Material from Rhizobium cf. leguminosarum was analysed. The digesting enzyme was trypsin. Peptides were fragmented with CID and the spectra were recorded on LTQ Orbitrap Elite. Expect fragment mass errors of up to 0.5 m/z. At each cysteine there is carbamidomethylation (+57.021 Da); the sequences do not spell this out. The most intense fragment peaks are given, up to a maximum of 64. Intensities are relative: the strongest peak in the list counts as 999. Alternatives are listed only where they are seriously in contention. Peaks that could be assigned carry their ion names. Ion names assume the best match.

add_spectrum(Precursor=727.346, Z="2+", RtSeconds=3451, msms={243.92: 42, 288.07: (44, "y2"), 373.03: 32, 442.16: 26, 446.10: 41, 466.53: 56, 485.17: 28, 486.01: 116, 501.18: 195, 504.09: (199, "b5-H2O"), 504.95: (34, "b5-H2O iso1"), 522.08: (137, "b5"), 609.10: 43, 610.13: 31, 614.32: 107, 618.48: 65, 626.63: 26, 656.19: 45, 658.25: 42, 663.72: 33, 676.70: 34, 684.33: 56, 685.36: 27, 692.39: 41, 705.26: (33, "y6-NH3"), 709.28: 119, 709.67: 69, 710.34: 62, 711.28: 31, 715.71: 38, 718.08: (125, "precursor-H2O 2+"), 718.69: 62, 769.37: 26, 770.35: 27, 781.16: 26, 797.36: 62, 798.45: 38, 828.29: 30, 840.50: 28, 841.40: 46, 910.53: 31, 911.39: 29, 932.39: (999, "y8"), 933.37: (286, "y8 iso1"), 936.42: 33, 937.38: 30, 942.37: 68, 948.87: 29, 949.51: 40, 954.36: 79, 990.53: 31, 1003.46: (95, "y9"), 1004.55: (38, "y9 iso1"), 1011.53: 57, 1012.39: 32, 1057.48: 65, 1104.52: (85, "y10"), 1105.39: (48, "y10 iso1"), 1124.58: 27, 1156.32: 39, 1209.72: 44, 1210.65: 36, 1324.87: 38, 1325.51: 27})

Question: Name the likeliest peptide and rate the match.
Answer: SMMTAPIAM[Oxidation]TDLR (99%)